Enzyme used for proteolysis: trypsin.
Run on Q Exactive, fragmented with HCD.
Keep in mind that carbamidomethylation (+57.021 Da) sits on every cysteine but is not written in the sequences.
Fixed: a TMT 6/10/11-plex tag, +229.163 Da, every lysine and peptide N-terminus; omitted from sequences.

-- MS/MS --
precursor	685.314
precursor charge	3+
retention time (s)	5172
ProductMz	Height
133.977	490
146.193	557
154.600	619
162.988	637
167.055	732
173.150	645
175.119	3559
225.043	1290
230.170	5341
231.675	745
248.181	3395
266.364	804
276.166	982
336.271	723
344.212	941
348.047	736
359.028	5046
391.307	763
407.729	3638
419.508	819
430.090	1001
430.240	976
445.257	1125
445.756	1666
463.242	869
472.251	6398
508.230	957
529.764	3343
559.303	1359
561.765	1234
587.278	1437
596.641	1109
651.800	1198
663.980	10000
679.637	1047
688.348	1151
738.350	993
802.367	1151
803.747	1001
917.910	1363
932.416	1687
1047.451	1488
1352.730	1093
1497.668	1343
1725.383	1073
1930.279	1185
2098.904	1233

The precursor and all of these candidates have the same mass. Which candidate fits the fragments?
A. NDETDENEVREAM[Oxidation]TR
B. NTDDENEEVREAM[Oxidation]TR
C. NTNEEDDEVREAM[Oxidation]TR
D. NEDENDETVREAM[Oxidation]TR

Answer C: NTNEEDDEVREAM[Oxidation]TR.

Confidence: near certain
Ions assigned: 175.12 (y1) | 230.17 (tag ion) | 276.17 (y2) | 344.21 (b1) | 430.24 (y4-CH4SO) | 445.26 (b2) | 529.76 (y9-CH4SO(2+)) | 559.30 (b3) | 561.77 (y9(2+)) | 663.98 (precursor-CH4SO(3+)) | 679.64 (precursor-NH3(3+)) | 688.35 (b4) | 932.42 (b6) | 1047.45 (b7)